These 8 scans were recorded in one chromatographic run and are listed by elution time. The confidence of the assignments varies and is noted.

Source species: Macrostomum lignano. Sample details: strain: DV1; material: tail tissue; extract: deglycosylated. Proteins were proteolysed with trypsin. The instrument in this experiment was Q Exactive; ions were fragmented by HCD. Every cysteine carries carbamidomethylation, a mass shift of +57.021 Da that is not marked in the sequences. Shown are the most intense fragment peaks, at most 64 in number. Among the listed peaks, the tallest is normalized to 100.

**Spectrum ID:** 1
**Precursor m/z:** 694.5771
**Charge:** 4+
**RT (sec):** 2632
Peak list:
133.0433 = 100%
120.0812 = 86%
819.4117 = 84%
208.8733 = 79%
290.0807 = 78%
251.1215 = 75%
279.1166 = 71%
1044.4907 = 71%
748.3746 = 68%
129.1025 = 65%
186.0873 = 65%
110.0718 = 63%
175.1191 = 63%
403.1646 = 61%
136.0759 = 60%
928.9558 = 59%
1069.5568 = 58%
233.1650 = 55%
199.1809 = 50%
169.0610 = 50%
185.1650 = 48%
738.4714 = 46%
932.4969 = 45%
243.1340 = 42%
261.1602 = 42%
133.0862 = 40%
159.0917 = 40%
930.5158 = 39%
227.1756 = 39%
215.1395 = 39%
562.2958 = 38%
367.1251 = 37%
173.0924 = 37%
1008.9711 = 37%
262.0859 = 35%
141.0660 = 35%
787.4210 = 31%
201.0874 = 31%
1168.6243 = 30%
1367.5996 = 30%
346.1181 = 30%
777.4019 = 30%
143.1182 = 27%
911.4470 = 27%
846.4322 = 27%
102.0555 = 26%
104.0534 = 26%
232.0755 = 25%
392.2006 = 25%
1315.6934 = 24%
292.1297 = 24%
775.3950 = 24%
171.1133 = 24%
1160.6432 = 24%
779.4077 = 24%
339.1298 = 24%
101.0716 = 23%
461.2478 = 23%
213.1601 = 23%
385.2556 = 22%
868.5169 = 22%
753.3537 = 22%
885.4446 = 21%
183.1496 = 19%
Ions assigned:
175.1191	y1+
461.2478	y4+
562.2958	y5+
748.3746	y6+
819.4117	y7+
932.4969	y8+
1069.5568	y9+
1168.6243	y10+
1315.6934	y11+
777.4019	y13++
885.4446	y15++
928.9558	y16++
1008.9711	y17++
1044.4907	y18++
186.0873	b2+
346.1181	b3+
169.0610	b2-NH3+
403.1646	CEL internal
102.0555	imm. E
110.0718	imm. H
120.0812	imm. F
133.0433	imm. C(cam)
159.0917	imm. W
Matches:
- ANCELVACSTDTHFVHLAWTNTAR with an M+1 precursor (very strong, 99%)
Molecular formula: C118H180N36O38S2; Intensity explained: 43%; Backbone bonds with an ion: 16 of 23; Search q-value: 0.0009; Precursor neutral mass: 2774.279 Da (M+1 peak)

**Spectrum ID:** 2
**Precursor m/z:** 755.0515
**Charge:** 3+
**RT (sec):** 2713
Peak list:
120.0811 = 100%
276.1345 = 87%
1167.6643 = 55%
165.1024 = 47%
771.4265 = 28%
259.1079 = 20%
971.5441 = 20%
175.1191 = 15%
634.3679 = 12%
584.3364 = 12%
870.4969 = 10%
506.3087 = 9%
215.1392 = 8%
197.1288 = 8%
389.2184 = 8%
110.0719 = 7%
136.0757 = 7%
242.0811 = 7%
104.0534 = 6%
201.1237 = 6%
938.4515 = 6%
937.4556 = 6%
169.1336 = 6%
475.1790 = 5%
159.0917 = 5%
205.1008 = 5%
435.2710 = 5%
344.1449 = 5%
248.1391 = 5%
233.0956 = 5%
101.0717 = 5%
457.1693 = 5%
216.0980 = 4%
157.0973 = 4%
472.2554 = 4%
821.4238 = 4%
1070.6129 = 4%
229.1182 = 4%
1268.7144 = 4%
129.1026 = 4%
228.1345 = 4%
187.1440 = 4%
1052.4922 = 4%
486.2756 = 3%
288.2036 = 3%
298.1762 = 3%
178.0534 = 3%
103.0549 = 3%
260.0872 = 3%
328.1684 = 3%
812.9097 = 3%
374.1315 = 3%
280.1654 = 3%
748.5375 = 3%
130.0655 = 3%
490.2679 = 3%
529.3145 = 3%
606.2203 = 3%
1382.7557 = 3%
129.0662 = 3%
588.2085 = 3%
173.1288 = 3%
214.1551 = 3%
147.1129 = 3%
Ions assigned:
175.1191	y1+
288.2036	y2+
435.2710	y3+
506.3087	y4+
634.3679	y5+
771.4265	y6+
870.4969	y7+
971.5441	y8+
486.2756	y8++
1070.6129	y9+
1167.6643	y10+
584.3364	y10++
1268.7144	y11+
1382.7557	y12+
821.4238	y15++
276.1345	b2+
389.2184	b3+
490.2679	b4+
812.9097	y15-NH3++
259.1079	b2-NH3+
472.2554	b4-H2O+
248.1391	a2+
169.1336	PV-CO internal
173.1288	VT-CO internal
187.1440	IT-CO internal
197.1288	PV internal
201.1237	VT internal
205.1008	TM-CO internal
215.1392	IT internal
216.0980	NT internal
233.0956	TM internal
260.0872	SGD internal
280.1654	TPV-H2O internal
298.1762	TPV internal
374.1315	SGDN internal
101.0717	imm. Q
104.0534	imm. M
110.0719	imm. H
120.0811	imm. F
Matches:
- FQITMSGDNTPVTVHQAFIR with an M+1 precursor (very strong, 99%)
Molecular formula: C100H156N28O30S; Intensity explained: 78%; Backbone bonds with an ion: 16 of 19; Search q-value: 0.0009; Precursor neutral mass: 2262.133 Da (M+1 peak)

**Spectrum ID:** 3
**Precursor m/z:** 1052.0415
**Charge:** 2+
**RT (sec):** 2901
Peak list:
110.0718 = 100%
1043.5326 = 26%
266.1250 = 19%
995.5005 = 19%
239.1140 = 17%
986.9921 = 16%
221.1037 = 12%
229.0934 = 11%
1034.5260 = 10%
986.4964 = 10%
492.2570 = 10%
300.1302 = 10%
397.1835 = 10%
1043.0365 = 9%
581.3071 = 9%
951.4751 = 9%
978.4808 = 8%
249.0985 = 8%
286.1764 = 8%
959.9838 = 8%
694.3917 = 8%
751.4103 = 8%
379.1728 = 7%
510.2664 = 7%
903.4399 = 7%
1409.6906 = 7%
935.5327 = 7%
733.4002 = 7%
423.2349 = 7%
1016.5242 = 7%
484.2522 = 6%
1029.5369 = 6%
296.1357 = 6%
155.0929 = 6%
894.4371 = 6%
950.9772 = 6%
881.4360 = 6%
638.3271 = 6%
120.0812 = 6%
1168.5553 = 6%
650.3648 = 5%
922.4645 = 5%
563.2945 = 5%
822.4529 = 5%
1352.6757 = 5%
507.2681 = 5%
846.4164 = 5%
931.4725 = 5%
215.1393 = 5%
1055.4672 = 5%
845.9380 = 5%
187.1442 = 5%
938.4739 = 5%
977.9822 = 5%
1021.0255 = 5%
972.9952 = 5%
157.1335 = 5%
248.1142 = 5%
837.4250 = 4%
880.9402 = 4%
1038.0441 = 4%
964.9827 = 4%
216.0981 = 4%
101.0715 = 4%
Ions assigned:
379.1728	y3+
978.4808	y9+
484.2522	b5+
581.3071	b6+
903.4399	y8-H2O+
563.2945	b6-H2O+
101.0715	imm. Q
Matches:
- VQAANPTWRVGDVAKEM[Oxidation]GR with an M+2 precursor (weak, 45%)
- THTGEKAVRVAASASGAFADR with an M+1 precursor (very weak, 5%)
Precursor neutral mass: 2102.068 Da (M+2 peak)

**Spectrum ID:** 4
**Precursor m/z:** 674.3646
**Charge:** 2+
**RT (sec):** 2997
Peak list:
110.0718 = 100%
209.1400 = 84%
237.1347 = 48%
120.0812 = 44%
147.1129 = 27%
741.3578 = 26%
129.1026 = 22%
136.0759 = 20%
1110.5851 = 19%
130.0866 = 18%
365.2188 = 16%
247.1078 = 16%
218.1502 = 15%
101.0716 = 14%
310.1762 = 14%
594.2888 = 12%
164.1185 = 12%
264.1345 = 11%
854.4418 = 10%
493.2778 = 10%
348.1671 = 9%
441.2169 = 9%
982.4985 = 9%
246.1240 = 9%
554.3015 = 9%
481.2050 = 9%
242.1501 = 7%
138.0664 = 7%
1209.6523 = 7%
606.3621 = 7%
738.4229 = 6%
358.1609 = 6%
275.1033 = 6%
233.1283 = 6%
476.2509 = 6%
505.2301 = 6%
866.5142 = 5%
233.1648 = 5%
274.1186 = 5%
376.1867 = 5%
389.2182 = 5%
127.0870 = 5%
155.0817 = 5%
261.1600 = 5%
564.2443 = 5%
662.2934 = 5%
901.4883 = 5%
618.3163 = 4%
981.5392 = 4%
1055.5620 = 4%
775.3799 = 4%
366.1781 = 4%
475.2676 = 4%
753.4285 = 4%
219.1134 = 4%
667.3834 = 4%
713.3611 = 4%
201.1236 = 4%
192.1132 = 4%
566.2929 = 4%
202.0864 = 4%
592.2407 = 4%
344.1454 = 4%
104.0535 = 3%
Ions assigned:
147.1129	y1+
218.1502	y2+
365.2188	y3+
493.2778	y4+
606.3621	y5+
753.4285	y6+
866.5142	y7+
981.5392	y8+
1110.5851	y9+
1209.6523	y10+
237.1347	b2+
366.1781	b3+
481.2050	b4+
594.2888	b5+
741.3578	b6+
854.4418	b7+
982.4985	b8+
129.1026	y1-H2O+
130.0866	y1-NH3+
201.1236	y2-NH3+
475.2676	y4-H2O+
476.2509	y4-NH3+
348.1671	b3-H2O+
209.1400	a2+
566.2929	a5+
713.3611	a6+
219.1134	FA internal
233.1648	LF-CO internal
242.1501	LQ internal
261.1600	LF internal
344.1454	VED internal
358.1609	EDL internal
376.1867	DLF internal
389.2182	FLQ internal
505.2301	EDLF internal
101.0716	imm. Q
110.0718	imm. H
120.0812	imm. F
Matches:
- HVEDLFLQFAK with an M+1 precursor (very strong, 99%)
Molecular formula: C64H95N15O17; Intensity explained: 76%; Backbone bonds with an ion: 10 of 10; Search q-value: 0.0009; Precursor neutral mass: 1346.715 Da (M+1 peak)

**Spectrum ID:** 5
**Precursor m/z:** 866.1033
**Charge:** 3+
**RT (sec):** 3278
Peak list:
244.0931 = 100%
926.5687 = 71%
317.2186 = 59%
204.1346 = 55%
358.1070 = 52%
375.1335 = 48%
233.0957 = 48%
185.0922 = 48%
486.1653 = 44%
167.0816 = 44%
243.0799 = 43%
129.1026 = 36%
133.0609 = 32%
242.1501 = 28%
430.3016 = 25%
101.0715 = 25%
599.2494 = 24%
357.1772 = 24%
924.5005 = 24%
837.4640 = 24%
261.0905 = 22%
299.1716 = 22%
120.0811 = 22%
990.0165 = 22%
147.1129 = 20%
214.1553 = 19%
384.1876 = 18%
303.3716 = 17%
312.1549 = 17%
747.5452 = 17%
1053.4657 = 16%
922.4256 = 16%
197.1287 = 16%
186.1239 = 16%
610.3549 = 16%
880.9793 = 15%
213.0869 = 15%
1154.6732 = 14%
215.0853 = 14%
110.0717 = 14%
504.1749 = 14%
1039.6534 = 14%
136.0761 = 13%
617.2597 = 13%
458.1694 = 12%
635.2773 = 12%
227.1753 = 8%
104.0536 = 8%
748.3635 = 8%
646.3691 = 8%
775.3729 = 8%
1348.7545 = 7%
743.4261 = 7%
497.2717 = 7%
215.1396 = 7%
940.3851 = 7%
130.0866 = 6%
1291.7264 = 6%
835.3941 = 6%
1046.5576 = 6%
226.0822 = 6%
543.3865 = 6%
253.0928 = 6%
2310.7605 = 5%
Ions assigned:
147.1129	y1+
204.1346	y2+
317.2186	y3+
430.3016	y4+
543.3865	y5+
926.5687	y9+
1039.6534	y10+
1154.6732	y11+
1291.7264	y12+
646.3691	y12++
1348.7545	y13+
837.4640	y16++
880.9793	y17++
924.5005	y18++
990.0165	y19++
1046.5576	y20++
261.0905	b2+
504.1749	b4+
617.2597	b5+
129.1026	y1-H2O+
130.0866	y1-NH3+
186.1239	y2-H2O+
243.0799	b2-H2O+
358.1070	b3-H2O+
486.1653	b4-H2O+
599.2494	b5-H2O+
233.0957	a2+
167.0816	SP-H2O internal
185.0922	SP internal
213.0869	PD internal
214.1553	QL-CO internal
227.1753	LL internal
242.1501	QL internal
244.0931	DQ internal
253.0928	HD internal
357.1772	DQL internal
375.1335	MDQ internal
384.1876	PSAQ internal
497.2717	PSAQL internal
610.3549	PSAQLL internal
635.2773	PDLGHD internal
101.0715	imm. Q
104.0536	imm. M
110.0717	imm. H
Matches:
- EMDQLMSSPDLGHDIPSAQLLLGK with an M+1 precursor (very strong, 99%)
Molecular formula: C111H183N29O38S2; Intensity explained: 81%; Backbone bonds with an ion: 16 of 23; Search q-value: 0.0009; Precursor neutral mass: 2595.288 Da (M+1 peak)

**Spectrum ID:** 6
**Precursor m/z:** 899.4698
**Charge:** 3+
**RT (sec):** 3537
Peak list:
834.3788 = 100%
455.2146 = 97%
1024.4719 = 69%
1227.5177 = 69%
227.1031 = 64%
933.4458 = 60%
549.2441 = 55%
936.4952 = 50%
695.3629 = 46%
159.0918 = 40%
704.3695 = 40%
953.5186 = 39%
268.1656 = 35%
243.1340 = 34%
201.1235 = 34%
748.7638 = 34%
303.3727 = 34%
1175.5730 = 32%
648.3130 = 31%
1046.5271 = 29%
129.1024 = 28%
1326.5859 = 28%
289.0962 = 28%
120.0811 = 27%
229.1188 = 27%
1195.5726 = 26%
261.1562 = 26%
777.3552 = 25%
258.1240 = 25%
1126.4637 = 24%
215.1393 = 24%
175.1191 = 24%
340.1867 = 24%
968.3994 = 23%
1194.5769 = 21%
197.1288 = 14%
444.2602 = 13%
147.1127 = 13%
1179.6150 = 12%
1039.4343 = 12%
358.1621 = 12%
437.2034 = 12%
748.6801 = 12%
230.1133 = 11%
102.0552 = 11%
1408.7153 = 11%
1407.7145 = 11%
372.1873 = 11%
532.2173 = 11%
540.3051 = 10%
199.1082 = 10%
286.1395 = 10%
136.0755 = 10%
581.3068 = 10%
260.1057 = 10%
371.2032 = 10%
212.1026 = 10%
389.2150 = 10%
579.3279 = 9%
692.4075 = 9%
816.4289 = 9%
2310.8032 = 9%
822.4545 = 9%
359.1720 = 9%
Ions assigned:
147.1127	y1+
261.1562	y2+
389.2150	y3+
549.2441	y4+
648.3130	y5+
777.3552	y6+
834.3788	y7+
933.4458	y8+
1046.5271	y9+
1175.5730	y10+
230.1133	b2+
579.3279	b5+
692.4075	b6+
953.5186	b8+
1179.6150	b10+
1407.7145	b12+
704.3695	b12++
129.1024	y1-H2O+
371.2032	y3-H2O+
372.1873	y3-NH3+
532.2173	y4-NH3+
212.1026	b2-H2O+
822.4545	b7-NH3+
936.4952	b8-NH3+
581.3068	b10-H2O++
695.3629	b12-H2O++
816.4289	b14-H2O++
197.1288	TI-H2O internal
199.1082	PE-CO internal
201.1235	LD-CO internal
215.1393	TI internal
227.1031	PE internal
229.1188	LD internal
243.1340	EL internal
260.1057	VC internal
286.1395	VGE internal
289.0962	CQ internal
340.1867	PEL internal
358.1621	ELD internal
359.1720	FNP internal
455.2146	PELD internal
102.0552	imm. E
120.0811	imm. F
1408.7153	b12+ iso1
Matches:
- QTIVHLFNPELDIEIVGEVCQNK with an M+1 precursor (very strong, 99%)
Molecular formula: C119H191N31O38S; Intensity explained: 69%; Backbone bonds with an ion: 16 of 22; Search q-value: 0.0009; Precursor neutral mass: 2695.388 Da (M+1 peak)

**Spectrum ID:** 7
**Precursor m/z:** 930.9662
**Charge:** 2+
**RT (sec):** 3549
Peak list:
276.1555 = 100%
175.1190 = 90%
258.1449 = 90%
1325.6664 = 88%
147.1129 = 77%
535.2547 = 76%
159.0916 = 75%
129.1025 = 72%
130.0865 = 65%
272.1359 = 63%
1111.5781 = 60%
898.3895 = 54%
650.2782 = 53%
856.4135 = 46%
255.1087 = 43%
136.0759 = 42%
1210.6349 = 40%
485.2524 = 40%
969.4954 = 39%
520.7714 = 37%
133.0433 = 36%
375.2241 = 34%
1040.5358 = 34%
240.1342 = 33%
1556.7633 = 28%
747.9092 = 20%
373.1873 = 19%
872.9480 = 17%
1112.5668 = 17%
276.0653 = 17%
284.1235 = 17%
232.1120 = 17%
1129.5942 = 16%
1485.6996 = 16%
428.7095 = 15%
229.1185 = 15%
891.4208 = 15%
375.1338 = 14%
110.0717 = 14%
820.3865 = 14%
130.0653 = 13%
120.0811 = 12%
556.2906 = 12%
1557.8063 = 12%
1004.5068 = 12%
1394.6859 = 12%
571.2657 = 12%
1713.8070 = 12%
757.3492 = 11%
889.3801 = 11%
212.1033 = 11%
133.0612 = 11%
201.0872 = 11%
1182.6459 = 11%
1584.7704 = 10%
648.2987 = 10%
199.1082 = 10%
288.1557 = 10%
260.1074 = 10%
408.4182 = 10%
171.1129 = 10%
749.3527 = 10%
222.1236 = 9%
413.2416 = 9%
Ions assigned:
147.1129	y1+
276.1555	y2+
375.2241	y3+
535.2547	y4+
650.2782	y5+
749.3527	y6+
820.3865	y7+
891.4208	y8+
1004.5068	y9+
872.9480	y15++
272.1359	b2+
571.2657	b5+
757.3492	b6+
856.4135	b7+
969.4954	b8+
485.2524	b8++
1040.5358	b9+
520.7714	b9++
1111.5781	b10+
556.2906	b10++
1210.6349	b11+
1325.6664	b12+
1485.6996	b13+
1584.7704	b14+
1713.8070	b15+
129.1025	y1-H2O+
130.0865	y1-NH3+
258.1449	y2-H2O+
255.1087	b2-NH3+
1182.6459	a11+
1556.7633	a14+
171.1129	AV internal
229.1185	VE internal
232.1120	CV-CO internal
260.1074	CV internal
276.0653	DC internal
375.1338	VDC internal
133.0433	imm. C(cam)
159.0916	imm. W
Matches:
- DRPMAWVLAAVDCVEK with an M+1 precursor (very strong, 99%)
Molecular formula: C81H130N22O24S2; Intensity explained: 74%; Backbone bonds with an ion: 13 of 15; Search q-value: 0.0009; Precursor neutral mass: 1859.918 Da (M+1 peak)

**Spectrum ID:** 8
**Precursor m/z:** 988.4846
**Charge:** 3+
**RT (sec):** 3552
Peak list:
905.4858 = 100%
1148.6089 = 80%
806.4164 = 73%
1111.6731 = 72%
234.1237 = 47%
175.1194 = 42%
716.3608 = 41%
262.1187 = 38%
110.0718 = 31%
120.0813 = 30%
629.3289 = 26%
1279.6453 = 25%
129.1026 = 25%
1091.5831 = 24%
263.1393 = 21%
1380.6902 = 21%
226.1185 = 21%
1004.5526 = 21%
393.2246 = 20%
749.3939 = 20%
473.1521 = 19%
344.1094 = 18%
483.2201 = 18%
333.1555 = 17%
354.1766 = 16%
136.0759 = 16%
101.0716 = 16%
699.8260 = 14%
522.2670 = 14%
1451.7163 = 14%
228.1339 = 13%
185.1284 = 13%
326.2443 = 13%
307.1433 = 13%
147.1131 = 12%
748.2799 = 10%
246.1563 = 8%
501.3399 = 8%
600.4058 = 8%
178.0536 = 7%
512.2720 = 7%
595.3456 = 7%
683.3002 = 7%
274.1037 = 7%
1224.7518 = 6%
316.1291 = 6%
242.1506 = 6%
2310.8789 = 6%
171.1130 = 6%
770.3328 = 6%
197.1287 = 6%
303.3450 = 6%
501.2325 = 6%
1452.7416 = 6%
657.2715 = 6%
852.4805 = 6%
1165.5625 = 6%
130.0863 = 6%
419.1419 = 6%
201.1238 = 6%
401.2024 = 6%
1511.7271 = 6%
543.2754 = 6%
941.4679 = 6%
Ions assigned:
175.1194	y1+
246.1563	y2+
393.2246	y3+
522.2670	y4+
749.3939	y6+
806.4164	y7+
905.4858	y8+
1004.5526	y9+
1091.5831	y10+
1148.6089	y11+
1279.6453	y12+
1380.6902	y13+
1451.7163	y14+
629.3289	b6+
716.3608	b7+
941.4679	b9+
699.8260	b13++
1511.7271	b14+
185.1284	AL internal
201.1238	LS internal
226.1185	PQ internal
228.1339	NL internal
242.1506	QL internal
354.1766	PQQ internal
483.2201	PQQE internal
683.3002	PQQEEA internal
101.0716	imm. Q
120.0813	imm. F
Matches:
- SKGDQLSPQQEEALATMGSVVGNLEFAR with an M+1 precursor (strong, 85%)
Molecular formula: C125H204N36O45S; Intensity explained: 59%; Backbone bonds with an ion: 17 of 27; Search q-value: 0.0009; Precursor neutral mass: 2962.432 Da (M+1 peak)